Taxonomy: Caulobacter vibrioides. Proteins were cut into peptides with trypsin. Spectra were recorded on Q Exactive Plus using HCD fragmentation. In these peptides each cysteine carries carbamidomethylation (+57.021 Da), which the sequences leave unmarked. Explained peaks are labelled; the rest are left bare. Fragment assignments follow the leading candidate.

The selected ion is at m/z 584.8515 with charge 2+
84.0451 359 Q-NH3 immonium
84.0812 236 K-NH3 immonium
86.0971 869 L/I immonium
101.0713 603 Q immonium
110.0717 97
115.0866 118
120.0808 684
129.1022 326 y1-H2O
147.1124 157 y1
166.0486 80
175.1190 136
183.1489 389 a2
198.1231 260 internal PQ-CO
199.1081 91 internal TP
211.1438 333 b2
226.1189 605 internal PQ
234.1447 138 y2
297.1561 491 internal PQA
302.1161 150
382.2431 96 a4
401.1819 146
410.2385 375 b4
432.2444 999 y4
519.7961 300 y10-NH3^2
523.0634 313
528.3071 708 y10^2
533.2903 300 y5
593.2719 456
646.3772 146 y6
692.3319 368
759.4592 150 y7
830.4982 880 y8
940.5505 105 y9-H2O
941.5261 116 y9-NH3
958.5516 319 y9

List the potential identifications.
LPQAILTPTSK (high, 99%)

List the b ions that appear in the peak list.
b2 and b4.

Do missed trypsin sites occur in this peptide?
No, none.

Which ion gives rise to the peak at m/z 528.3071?
Ion y10^2 is the peak at m/z 528.3071: the last 10 residues (PQAILTPTSK), charge 2+.

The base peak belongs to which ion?
The peak at m/z 432.2444 comes from y4, that is, the last 4 residues (PTSK), charge 1+.